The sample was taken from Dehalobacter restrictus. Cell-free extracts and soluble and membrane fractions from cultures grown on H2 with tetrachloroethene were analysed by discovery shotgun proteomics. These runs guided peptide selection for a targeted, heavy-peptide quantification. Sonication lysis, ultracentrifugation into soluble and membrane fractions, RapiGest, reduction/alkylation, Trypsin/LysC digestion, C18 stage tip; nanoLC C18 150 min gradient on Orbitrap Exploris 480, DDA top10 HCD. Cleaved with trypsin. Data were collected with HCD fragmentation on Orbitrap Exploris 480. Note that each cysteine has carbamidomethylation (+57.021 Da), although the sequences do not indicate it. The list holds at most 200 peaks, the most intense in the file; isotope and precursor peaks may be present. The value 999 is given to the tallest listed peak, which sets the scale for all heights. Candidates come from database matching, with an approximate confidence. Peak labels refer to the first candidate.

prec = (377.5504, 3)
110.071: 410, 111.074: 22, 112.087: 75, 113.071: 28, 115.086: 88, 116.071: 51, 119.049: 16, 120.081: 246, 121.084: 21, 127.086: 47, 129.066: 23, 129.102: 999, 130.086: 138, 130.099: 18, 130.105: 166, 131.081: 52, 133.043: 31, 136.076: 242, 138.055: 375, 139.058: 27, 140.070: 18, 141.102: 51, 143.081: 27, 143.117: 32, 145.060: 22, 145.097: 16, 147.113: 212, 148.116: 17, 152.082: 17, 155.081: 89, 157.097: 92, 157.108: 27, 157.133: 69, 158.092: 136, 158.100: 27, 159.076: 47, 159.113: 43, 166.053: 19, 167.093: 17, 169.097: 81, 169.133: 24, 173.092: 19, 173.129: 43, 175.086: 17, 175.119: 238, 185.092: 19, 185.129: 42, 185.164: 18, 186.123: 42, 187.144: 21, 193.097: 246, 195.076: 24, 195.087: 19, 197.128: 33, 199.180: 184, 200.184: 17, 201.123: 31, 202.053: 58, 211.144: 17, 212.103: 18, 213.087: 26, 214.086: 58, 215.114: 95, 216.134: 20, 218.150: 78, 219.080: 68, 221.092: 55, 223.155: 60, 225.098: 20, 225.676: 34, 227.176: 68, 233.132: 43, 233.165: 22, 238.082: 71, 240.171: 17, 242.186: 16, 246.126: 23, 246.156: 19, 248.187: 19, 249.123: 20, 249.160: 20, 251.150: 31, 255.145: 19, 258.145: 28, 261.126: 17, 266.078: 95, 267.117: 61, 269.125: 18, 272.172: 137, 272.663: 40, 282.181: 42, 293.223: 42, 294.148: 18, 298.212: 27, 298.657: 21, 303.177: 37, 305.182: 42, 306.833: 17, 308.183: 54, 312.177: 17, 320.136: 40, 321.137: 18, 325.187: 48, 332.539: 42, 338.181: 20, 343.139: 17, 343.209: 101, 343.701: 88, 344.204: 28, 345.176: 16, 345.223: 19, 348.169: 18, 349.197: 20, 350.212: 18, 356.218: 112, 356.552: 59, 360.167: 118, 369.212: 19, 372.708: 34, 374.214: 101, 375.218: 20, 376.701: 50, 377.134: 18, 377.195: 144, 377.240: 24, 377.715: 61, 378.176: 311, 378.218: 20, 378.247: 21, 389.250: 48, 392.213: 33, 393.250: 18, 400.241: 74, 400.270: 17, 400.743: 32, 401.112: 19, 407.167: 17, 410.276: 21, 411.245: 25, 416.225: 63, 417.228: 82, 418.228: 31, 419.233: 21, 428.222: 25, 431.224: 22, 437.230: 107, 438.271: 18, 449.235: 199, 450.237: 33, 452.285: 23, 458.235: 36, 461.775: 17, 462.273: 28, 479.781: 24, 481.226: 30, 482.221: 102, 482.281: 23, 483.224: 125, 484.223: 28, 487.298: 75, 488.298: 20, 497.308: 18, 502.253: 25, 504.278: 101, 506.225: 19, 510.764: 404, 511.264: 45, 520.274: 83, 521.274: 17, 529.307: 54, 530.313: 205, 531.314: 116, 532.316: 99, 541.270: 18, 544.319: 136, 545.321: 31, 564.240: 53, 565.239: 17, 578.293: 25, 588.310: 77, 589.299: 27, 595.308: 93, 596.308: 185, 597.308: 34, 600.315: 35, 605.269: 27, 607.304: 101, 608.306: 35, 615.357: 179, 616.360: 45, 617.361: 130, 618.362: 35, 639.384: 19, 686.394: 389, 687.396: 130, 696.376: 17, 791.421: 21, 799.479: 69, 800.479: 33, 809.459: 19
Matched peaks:
ion	m/z
y7+	686.394
y1+	175.119
y6+	615.357
y2+	272.172
y1-NH3+	158.092
y5+	544.319
y7+ 13C	687.396
parent-CH4SO+++	356.218
b2-CH4SO+	155.081
y7++	343.701
imm. R-NH3	112.087
y4+	487.298
y8++	400.241
y8+	799.479
b2+	219.080
parent-CH4SO+++ 13C	356.552
y6++	308.183
y6+ 13C	616.360
y5++	272.663
y8+ 13C	800.479
y8++ 13C	400.743
y5+ 13C	545.321
y7++ 13C	344.204
y1-H2O+	157.108
b5-CH4SO+	452.285
y4+ 13C	488.298
y2-NH3+	255.145
y3+	400.270
Ranked matches:
  AM[Oxidation]IIAAGSKPR	confident, 99%
Modifications: oxidation on M2
Chemical formula: C48H87N15O14S
Precursor error: +1.4 ppm
Explained intensity: 19%
From protein: Thioredoxin reductase (trxB, A0A857DGQ2)
Position in protein: 103-113
Species: Dehalobacter restrictus
Neutral mass: 1129.629 Da
Another precursor seems to contribute: LKPALSAGSSAK/3 at m/z 377.22, with y1+ 147.113, y2+ 218.150, b2+ 242.186, y3+ 305.182, y4+ 392.213, b4+ 410.276, y5+ 449.235, y6+ 520.274, y7+ 607.304, y9+ 791.421